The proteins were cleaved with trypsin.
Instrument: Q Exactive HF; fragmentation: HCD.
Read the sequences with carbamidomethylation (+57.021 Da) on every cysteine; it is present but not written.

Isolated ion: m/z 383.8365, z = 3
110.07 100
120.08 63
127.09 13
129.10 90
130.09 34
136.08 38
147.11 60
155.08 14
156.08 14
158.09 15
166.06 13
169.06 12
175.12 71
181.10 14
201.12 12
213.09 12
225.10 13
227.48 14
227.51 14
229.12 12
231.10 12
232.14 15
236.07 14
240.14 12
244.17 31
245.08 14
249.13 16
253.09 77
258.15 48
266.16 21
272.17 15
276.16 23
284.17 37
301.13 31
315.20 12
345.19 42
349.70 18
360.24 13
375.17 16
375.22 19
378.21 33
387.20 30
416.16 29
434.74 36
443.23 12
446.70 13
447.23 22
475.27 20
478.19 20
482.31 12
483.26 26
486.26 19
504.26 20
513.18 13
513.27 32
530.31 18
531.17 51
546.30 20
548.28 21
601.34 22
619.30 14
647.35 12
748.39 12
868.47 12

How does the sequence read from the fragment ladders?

The precursor at m/z 383.8365 with charge 3+ has a neutral mass of 1148.488 Da.

y-ion series, C-terminus onward, starting at 19.018 (water plus a proton):
y1 147.11: +128.09 = K
y2 284.17: +137.06 = H
y3 447.23: +163.06 = Y
y4 548.28: +101.05 = T
Taking the last y ion from MH+ leaves 601.21 = residues not identified by this step

b series read N-terminus first; origin at a proton (1.007):
b2 253.09: +252.08 = a gap (could be D + H, in either order)
b3 416.16: +163.07 = Y
b4 531.17: +115.01 = D

Joining the ladders at b 531.17 and y 548.28: 71.05 = A

Reading, N- to C-terminus: [252.08 Da]YDATYHK (unresolved stretches are given as masses).

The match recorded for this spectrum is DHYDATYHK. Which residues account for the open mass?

- DH: calculated 252.086, observed 252.08
Peptide mass: 1148.489 Da (calculated).

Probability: 99%
Identified fragments:
110.07 → imm(H)
129.10 → y1-H2O
130.09 → y1-NH3
136.08 → imm(Y)
147.11 → y1
225.10 → a2
253.09 → b2
266.16 → y2-H2O
284.17 → y2
416.16 → b3
447.23 → y3
513.18 → b4-H2O
531.17 → b4
548.28 → y4